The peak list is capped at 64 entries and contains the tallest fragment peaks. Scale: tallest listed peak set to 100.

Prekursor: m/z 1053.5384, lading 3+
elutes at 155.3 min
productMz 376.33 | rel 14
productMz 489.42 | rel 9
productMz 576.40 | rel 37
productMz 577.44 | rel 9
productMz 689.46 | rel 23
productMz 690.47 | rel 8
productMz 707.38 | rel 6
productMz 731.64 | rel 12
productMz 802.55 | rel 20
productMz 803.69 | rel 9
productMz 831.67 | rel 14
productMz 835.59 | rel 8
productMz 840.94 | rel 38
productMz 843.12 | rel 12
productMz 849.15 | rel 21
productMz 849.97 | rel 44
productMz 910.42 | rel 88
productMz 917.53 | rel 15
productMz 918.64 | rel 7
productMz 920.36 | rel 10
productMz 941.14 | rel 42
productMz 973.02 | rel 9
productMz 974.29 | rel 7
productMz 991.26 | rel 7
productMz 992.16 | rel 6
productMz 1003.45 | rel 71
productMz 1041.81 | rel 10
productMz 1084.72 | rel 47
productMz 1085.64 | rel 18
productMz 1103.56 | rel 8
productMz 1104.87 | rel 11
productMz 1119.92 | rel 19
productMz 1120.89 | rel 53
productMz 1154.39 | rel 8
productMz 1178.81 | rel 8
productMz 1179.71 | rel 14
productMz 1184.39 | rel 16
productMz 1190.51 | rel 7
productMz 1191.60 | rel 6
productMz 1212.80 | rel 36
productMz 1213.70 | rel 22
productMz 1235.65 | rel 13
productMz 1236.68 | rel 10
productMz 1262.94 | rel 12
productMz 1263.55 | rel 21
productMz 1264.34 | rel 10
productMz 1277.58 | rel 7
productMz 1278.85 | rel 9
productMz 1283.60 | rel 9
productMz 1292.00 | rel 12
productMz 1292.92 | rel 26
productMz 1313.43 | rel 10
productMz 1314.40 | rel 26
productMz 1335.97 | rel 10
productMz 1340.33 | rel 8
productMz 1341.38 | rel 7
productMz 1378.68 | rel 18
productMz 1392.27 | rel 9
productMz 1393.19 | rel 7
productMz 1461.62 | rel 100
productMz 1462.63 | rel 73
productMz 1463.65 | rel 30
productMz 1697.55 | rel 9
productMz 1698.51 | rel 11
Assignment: WGC[Carbamidomethyl]ETTGQAYWK[TMT6plex]PSSSWDLISLK[TMT6plex]
Conf.: almost certain
Chemical formula: C139[13C]8H218N32[15N]2O41S; Calculated monoisotopic mass: 3157.5949 Da; Precursor mass error: -0.5 ppm; Matched intensity: 63%; Bonds covered: 18 of 22; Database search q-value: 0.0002; Stretches of unproven order: W1-C3, E4-T5, P13-S14
Labelled peaks:
y_1: 376.33
y_2: 489.42
y_3: 576.40
y_3 M+1: 577.44
y_4: 689.46
y_4 M+1: 690.47
a_6: 707.38
y_11^2: 731.64
y_5: 802.55
y_5 M+1: 803.69
y_12^2: 910.42
y_6: 917.53
y_6 M+1: 918.64
b_8: 920.36
b_14^2: 941.14
b_9-17: 974.29
b_9: 991.26
y_13^2: 1003.45
y_14^2: 1084.72
y_7: 1103.56
b_10: 1154.39
y_16^2: 1184.39
y_8: 1190.51
y_8 M+1: 1191.60
y_17^2: 1212.80
b_19^2: 1235.65
y_18^2: 1263.55
y_9: 1277.58
b_20-17^2 or b_20-18^2: 1283.60
b_20^2: 1292.00
b_21^2: 1335.97
b_11: 1340.33
b_11 M+1: 1341.38
y_20^2: 1378.68
b_22^2: 1392.27
y_11: 1461.62
y_11 M+1: 1462.63

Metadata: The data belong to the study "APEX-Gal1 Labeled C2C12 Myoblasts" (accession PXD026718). Origin (species): Mus musculus. Lysate methanol-precipitated, dissolved in urea, reduced with TCEP, alkylated with iodoacetamide, biotinylated proteins enriched on streptavidin beads, trypsin digested, TMT labeled and pooled; EASY PepMap RSLC C18 nanoLC on Orbitrap Fusion Tribrid. Conditions of this sample: strain: C2C12; material: myoblast cells; treatment: APEX-galectin-1 proximity labeling; extract: streptavidin enrichment of biotinylated proteins. Protein digestion was performed with trypsin. Instrument used: Orbitrap Fusion. Fragmentation used: CID. The fragment scans are low resolution (about ±0.5 m/z).